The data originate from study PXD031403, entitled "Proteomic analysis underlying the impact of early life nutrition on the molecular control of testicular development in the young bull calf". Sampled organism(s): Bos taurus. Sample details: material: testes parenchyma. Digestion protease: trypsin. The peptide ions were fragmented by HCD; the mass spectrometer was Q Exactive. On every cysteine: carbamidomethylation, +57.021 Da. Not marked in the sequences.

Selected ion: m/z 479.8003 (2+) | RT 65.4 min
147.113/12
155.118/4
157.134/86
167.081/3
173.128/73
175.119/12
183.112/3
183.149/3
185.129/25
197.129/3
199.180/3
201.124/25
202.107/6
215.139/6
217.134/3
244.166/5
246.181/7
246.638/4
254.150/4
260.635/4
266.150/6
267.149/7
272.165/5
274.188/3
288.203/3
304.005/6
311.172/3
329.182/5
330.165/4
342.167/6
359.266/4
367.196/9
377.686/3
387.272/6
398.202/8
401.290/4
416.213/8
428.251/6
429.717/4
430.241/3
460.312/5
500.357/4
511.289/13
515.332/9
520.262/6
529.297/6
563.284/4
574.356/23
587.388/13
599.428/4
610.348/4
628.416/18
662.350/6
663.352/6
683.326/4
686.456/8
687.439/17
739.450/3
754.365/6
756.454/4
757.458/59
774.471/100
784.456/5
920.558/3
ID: ALSINTLVK
Confidence in the match: very high
Lower-ranked matches: none
Modifications: none
Chemical formula: C43H79N11O13
Theoretical neutral mass: 957.5859 Da
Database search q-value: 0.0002
Source protein: Proteasome adapter and scaffold protein ECM29 (ECPAS, A0A3Q1MHX1)
Neutral mass: 957.586 Da
Stretches of unproven order: A1-L2
Fragment ions: y1 = 147.113; a2 = 157.134; internal LS-CO = 173.128; internal LS-H2O = 183.112; b2 = 185.129; internal TL-H2O = 197.129; internal LS = 201.124; internal TL = 215.139; a3 = 244.166; y2 = 246.181; b3-H2O = 254.150; internal INT-H2O = 311.172; internal INT = 329.182; y3 = 359.266; internal SINT = 416.213; internal LSIN = 428.251; y4 = 460.312; y5 = 574.356; y6 = 687.439; y7 = 774.471
Likely co-fragmented peptide: RHPEYAVSVLLR (3+), giving y1 = 175.119; y2 = 288.203; y3 = 401.290; y4 = 500.357; b4 = 520.262; y5 = 587.388; b5 = 683.326; y6 = 686.456; b6 = 754.365; y8 = 920.558